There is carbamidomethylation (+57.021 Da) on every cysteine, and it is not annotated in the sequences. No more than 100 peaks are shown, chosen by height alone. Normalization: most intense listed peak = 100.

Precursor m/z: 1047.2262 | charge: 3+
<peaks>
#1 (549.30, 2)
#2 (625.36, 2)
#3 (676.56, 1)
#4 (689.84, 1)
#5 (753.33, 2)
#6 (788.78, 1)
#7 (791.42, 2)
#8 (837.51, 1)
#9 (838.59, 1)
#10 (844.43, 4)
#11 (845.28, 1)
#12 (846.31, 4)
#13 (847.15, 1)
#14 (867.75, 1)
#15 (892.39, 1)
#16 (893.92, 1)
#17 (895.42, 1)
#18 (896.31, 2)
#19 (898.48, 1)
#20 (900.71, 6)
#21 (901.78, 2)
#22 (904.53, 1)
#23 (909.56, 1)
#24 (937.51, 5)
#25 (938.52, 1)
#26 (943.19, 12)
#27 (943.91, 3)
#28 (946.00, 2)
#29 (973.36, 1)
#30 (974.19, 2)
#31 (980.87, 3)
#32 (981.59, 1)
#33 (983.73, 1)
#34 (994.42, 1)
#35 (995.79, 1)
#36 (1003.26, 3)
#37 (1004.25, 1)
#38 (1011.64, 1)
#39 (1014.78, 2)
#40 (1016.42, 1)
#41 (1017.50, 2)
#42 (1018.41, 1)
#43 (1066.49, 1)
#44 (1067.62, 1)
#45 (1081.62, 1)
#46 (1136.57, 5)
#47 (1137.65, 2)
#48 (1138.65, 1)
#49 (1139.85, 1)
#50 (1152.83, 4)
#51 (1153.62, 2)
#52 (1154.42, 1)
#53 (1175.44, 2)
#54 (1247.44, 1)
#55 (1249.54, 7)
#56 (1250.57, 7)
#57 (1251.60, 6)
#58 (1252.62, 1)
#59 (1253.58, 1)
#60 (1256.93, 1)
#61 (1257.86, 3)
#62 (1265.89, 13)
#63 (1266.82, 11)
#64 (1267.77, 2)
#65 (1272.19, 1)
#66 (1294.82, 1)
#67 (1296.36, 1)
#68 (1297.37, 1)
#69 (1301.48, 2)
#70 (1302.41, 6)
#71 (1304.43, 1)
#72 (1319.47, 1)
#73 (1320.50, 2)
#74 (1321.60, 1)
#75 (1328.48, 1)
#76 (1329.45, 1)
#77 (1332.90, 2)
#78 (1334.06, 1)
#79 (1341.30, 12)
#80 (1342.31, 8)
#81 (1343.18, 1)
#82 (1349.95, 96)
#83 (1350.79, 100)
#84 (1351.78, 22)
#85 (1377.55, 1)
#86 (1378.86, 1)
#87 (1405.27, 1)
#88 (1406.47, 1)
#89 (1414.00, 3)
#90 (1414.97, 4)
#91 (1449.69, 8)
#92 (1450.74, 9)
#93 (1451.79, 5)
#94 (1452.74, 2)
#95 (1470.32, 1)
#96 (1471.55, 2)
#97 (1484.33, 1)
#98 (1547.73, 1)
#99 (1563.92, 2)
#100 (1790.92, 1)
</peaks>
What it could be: {"VTIKPAPETEKRPQDAKNTMILEICTR": "99%"}
Monoisotopic mass: 3138.6529 Da | Intensity explained: 60% | Bond coverage: 11 of 26 | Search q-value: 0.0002 | Protein match: Complement C3 (C3, P01024) | Species: Homo sapiens
Fragment ions:
549.30  y4
1136.57  y9
1449.69  y12
1152.83  y19(2+)
1265.89  y21(2+)
1301.48  y22(2+)
1349.95  y23(2+)
1414.00  y24(2+)
943.19  y24(3+)
937.51  b9
1350.79  b12
946.00  b17(2+)
938.52  b9 M+1
1137.65  y9 M+1
1351.78  b12 M+1

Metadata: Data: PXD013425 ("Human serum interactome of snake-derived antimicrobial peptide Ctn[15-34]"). Biological source: Homo sapiens. Digestion: trypsin. Mass spectrometer LTQ Orbitrap Velos, fragmentation CID. Fragment tolerance: 0.5 m/z.